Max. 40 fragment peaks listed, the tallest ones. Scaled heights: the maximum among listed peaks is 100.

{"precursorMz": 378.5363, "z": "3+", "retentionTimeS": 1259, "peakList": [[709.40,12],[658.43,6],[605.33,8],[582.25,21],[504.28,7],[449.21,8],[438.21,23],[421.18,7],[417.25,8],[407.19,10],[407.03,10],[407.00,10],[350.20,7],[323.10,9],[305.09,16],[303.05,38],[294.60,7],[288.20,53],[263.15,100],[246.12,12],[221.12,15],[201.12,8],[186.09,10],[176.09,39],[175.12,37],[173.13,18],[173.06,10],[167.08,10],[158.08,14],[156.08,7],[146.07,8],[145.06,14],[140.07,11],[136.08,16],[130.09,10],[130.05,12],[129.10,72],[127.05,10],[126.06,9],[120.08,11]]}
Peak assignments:
y1	175.12
y2	288.20
y3	417.25
y4	504.28
y5	605.33
b2	173.06
a2	145.06
Likeliest peptide: DGSIRTSELR
Reliability: almost certain, 99%
Modifications: none; Bonds covered: 6 of 9; Taxon: Homo sapiens

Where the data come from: The sample was taken from Homo sapiens. Recorded for this sample: material: organoid conditioned medium; treatment: forskolin; dose: 10 µM; time: 24 h secretion after 5 days differentiation; extract: 10 kDa filtrate, endogenous peptides. The digest was prepared with trypsin. The measurements used Q Exactive HF as the mass spectrometer and HCD for fragmentation.